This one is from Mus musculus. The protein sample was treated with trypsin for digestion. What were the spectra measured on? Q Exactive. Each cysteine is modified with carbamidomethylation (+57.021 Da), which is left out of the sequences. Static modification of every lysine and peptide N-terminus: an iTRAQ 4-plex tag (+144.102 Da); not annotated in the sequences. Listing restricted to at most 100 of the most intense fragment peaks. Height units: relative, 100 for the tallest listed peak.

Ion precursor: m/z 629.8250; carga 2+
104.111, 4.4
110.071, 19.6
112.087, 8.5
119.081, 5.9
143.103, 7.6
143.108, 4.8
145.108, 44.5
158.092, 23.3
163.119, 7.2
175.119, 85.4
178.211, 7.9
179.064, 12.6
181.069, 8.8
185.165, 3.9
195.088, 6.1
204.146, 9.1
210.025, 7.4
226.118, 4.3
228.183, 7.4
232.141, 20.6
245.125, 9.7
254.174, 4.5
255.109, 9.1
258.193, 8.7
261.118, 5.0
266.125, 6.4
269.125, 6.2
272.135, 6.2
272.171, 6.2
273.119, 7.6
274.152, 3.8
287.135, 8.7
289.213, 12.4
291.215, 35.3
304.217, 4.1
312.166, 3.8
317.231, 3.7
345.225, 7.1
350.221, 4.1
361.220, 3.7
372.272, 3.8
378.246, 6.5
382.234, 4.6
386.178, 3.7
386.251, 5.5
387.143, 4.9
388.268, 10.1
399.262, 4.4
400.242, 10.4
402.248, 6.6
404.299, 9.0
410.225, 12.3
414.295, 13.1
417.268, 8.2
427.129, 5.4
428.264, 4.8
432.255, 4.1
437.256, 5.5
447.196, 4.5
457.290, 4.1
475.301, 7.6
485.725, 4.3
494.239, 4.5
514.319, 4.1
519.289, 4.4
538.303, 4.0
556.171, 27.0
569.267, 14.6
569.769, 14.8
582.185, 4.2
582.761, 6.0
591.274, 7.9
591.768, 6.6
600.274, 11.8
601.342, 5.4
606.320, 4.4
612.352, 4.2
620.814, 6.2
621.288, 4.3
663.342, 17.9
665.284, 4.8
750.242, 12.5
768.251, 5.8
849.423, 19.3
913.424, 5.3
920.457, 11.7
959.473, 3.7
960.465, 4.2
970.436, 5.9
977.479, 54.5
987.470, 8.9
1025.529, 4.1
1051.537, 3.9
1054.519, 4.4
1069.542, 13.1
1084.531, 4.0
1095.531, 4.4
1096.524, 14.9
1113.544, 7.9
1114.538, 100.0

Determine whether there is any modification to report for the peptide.
Negative.

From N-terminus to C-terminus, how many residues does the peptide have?
Residue count: 11.

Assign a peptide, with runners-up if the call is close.
- HGAWGSSAVSR 99%

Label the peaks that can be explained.
imm(H) = 110.071 | imm(R-17) = 112.087 | tag ion = 145.108 | y1-17 = 158.092 | y1 = 175.119 | y2-17 = 245.125 | a1 = 254.174 | y3 = 361.220 | a3 = 382.234 | b3 = 410.225 | y4 = 432.255 | y5 = 519.289 | y6 = 606.320 | prec-18^2 = 620.814 | y7 = 663.342 | y8 = 849.423 | y9 = 920.457 | y10-18 = 959.473 | y10 = 977.479 | b10 = 1084.531

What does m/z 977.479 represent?
Assignment for m/z 977.479: y10, i.e. the last 10 residues (GAWGSSAVSR), charge 1+.

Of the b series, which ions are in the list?
b3 and b10.

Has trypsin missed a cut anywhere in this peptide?
Zero.